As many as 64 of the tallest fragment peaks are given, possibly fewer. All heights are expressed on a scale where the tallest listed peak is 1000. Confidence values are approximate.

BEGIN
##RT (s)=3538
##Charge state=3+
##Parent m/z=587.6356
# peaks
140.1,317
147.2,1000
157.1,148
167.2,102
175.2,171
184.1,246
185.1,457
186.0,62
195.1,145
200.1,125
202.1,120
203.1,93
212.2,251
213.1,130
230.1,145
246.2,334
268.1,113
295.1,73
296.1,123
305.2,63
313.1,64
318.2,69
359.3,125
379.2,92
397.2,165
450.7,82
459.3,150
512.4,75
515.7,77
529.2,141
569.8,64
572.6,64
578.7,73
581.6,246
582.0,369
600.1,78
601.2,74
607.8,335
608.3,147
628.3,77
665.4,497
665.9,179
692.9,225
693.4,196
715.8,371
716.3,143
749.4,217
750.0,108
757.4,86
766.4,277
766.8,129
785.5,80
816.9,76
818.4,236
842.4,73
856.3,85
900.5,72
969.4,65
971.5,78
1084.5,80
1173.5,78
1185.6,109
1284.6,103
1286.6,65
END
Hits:
#1 QTTTDAIERQEELVK: almost certain, 99%
Formula: C73H125N21O29; Bond coverage: 10 of 14; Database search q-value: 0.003; Observed mass: 1759.885 Da; Order not fixed by the main ion series: E8-E12
Peak annotations: y1+ (147.2), y2+ (246.2), y3+ (359.3), y8++ (515.7), y9++ (572.6), y10++ (607.8), y11++ (665.4), y12++ (715.8), y13++ (766.4), y14++ (816.9), b2+ (230.1), y13-H2O++ (757.4), b2-H2O+ (212.2), b3-H2O+ (313.1), b5-H2O+ (529.2), b8-H2O+ (842.4), b11-H2O++ (628.3), b12-H2O++ (692.9), b13-H2O++ (749.4), a2+ (202.1), precursor-H2O+++ (582.0)

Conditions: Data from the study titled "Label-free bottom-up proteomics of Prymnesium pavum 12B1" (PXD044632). The sample was obtained from Prymnesium parvum. The enzyme used for digestion was trypsin. Instrument and fragmentation method: Orbitrap Fusion, HCD. Expect fragment mass errors of up to 0.5 m/z.